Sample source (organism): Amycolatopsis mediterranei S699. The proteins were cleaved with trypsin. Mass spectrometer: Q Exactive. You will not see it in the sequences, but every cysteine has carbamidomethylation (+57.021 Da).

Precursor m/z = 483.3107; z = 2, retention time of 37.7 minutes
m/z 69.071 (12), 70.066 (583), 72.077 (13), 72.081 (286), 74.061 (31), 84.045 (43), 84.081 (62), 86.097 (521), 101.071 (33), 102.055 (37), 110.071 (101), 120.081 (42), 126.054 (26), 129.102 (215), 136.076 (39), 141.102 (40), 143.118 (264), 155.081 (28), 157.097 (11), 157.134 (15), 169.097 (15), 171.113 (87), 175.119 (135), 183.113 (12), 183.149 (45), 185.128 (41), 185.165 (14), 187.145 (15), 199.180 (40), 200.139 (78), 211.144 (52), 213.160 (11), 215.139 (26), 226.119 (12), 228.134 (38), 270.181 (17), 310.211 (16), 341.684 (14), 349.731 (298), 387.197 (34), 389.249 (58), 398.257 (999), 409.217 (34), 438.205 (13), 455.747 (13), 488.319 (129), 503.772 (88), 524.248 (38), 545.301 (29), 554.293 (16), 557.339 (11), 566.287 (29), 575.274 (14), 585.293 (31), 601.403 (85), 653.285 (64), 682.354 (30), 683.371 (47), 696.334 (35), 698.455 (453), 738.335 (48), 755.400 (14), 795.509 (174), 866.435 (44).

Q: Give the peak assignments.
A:
imm. P 70.066
imm. V 72.081
imm. T 74.061
imm. L/I 86.097
int(AP-CO) 141.102
a2 143.118
int(AP) 169.097
b2 171.113
y1 175.119
int(PL-CO) 183.149
int(LV-CO) 185.165
int(IT-CO) 187.145
int(PL) 211.144
int(LV) 213.160
int(IT) 215.139
int(PLV) 310.211
y6(2+) 349.731
y3 389.249
y7(2+) 398.257
y4 488.319
y5 601.403
y6 698.455
y7 795.509

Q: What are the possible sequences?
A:
* VAPPLVITR 0.99

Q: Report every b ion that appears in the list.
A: b2.

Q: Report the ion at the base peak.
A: The annotation at m/z 398.257 is y7(2+), which stands for the last 7 residues (PPLVITR), charge 2+.

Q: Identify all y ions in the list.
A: y1, y3, y4, y5, y6 and y7.

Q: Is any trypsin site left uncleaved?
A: Count: 0.